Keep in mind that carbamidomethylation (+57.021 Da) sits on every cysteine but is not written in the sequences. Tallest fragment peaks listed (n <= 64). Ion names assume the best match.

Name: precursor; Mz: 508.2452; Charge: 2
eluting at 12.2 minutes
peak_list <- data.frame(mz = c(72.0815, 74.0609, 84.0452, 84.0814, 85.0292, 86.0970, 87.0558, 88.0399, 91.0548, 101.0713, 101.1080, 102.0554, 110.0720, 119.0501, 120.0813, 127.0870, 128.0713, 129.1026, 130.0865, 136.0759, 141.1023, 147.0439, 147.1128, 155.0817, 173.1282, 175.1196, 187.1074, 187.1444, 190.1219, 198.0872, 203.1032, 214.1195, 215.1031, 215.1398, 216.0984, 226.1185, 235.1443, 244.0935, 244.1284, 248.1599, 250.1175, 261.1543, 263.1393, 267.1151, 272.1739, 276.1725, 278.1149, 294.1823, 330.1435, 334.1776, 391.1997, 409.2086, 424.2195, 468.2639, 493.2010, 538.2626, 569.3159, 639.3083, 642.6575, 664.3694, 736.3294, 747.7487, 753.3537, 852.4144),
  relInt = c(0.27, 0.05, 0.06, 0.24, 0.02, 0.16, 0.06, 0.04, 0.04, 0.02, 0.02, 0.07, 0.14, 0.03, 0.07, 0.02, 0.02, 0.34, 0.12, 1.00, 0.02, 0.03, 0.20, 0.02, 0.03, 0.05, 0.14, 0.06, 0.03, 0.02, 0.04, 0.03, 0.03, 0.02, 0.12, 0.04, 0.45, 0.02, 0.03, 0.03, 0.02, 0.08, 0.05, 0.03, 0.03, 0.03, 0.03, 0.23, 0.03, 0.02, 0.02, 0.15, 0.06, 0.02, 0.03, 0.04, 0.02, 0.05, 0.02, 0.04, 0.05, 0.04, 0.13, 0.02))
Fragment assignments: 72.0815 [Imm-V], 74.0609 [Imm-T], 84.0814 [Imm-K-NH3], 87.0558 [Imm-N], 101.1080 [Imm-K], 129.1026 [y1-H2O], 130.0865 [y1-NH3], 136.0759 [Imm-Y], 147.1128 [y1], 198.0872 [int(NT-H2O)], 214.1195 [int(VN)], 216.0984 [int(NT)], 235.1443 [a2], 244.1284 [y2-NH3], 250.1175 [int(NY-CO)], 261.1543 [y2], 263.1393 [b2], 278.1149 [int(NY)], 330.1435 [int(NTN)], 424.2195 [y3], 493.2010 [int(NTNY)], 538.2626 [y4], 639.3083 [y5], 736.3294 [y6-NH3], 753.3537 [y6], 852.4144 [y7]
Peptide candidates:
1. YVNTNYNK: almost certain
PTMs: none
Elemental formula: C45H66N12O15
Precursor mass error: -1.2 ppm
Matched intensity: 65%
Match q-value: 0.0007
Precursor neutral mass: 1014.476 Da
Stretches of unproven order: none

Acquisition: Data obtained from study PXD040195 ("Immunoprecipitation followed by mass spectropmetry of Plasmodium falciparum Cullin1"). Sample: Plasmodium falciparum 3D7. Sample details: material: parasite lysate (asexual erythrocytic stages); genotype: GFP-expressing control; treatment: GFP-Trap immunoprecipitation; time: asynchronous culture; medium: RPMI 1640-albumax with human erythrocytes; extract: GFP-Trap eluate, in-gel tryptic digest. The digest was prepared with trypsin. Spectra were acquired by HCD fragmentation; the instrument was Q Exactive HF.